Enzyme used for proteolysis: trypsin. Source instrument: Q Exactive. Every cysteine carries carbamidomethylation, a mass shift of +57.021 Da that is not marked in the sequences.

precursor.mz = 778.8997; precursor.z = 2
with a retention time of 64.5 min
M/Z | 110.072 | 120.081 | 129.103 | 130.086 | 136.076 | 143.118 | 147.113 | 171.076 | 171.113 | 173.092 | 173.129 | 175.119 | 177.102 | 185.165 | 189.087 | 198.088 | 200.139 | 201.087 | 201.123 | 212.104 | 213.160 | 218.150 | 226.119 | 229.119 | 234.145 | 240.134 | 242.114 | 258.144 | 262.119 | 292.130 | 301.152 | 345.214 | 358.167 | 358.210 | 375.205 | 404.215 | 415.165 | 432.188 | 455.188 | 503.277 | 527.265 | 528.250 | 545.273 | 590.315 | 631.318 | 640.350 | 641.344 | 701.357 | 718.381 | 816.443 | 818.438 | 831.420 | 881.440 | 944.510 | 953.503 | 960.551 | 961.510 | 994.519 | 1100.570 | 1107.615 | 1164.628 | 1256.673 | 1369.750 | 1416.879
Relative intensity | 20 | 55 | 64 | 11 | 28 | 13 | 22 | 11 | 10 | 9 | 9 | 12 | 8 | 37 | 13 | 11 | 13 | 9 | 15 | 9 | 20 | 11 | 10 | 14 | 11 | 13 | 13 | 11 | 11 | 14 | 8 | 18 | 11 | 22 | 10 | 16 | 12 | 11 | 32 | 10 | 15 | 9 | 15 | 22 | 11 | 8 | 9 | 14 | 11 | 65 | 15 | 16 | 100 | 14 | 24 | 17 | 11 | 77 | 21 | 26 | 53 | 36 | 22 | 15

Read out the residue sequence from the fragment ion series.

At charge 2+, a precursor m/z of 778.8997 gives a neutral mass of 1555.785 Da.

y ladder, starting at 19.018 for water plus a proton, read from the C-terminus:
y1 147.113: +128.095 = K
y2 218.150: +71.037 = A
y? 404.215: +186.065 = a gap that could be W, or A + D, or E + G
y? 503.277: +99.062 = V
y? 590.315: +87.038 = S
y? 718.381: +128.066 = Q
y? 881.440: +163.059 = Y
y? 994.519: +113.079 = L/I
y? 1107.615: +113.096 = L/I
y? 1164.628: +57.013 = G
Delta (MH+ - last y): 392.16 = a gap of unknown composition

Combined: <392.16>GLLYQSV<186.065>AK. These steps give only the mass of each gap. I and L are not distinguished.

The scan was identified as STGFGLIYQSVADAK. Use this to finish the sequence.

392.16: STGF, 392.170 by calculation
186.065: AD, 186.064 by calculation
Peptide mass: 1555.788 Da (calculated).

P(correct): 99%
Fragment ions:
147.11 → y1
218.15 → y2
404.22 → y4
503.28 → y5
590.32 → y6
718.38 → y7
881.44 → y8
994.52 → y9
1107.62 → y10
1164.63 → y11
189.09 → b2
129.10 → y1-H2O
130.09 → y1-NH3
200.14 → y2-H2O
201.12 → y2-NH3
701.36 → y7-NH3
171.08 → b2-H2O
432.19 → b5-H2O
545.27 → b6-H2O
143.12 → int(GL-CO)
171.11 → int(GL)
240.13 → int(SVA-H2O)
258.14 → int(SVA)
262.12 → int(GFG)
292.13 → int(YQ)
375.21 → int(GFGL)
120.08 → F immonium
136.08 → Y immonium